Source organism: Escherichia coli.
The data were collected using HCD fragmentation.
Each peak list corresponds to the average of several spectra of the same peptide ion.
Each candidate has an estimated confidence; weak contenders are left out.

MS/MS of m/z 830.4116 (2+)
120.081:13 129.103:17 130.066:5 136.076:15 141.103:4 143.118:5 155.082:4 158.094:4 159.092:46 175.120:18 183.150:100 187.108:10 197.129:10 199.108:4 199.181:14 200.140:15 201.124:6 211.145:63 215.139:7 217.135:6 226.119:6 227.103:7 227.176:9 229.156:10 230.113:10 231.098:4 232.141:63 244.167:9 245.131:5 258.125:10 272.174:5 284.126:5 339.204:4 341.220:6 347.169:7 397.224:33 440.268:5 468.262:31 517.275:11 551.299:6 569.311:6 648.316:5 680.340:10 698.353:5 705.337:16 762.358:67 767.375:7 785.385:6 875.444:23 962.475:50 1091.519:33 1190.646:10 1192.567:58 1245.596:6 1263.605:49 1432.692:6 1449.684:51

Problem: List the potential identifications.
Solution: PIWATESIGGMGLDGR, 99%

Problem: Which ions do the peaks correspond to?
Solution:
175.12,y_1+
232.14,y_2+
347.17,y_3+
517.28,y_5+
648.32,y_6+
705.34,y_7+
762.36,y_8+
875.44,y_9+
962.48,y_10+
1091.52,y_11+
1192.57,y_12+
1263.61,y_13+
1449.68,y_14+
211.15,b_2+
397.22,b_3+
468.26,b_4+
569.31,b_5+
698.35,b_6+
785.39,b_7+
158.09,y_1-NH3+
1245.60,y_13-H2O+
551.30,b_5-H2O+
680.34,b_6-H2O+
767.38,b_7-H2O+
183.15,a_2+
440.27,a_4+
201.12,int. SI
231.10,int. TE
258.13,int. WA
159.09,imm. W

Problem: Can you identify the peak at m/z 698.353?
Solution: The annotation at m/z 698.353 is b_6+, which stands for the first 6 residues (PIWATE), charge 1+.

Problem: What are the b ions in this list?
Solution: b2, b3, b4, b5, b6 and b7.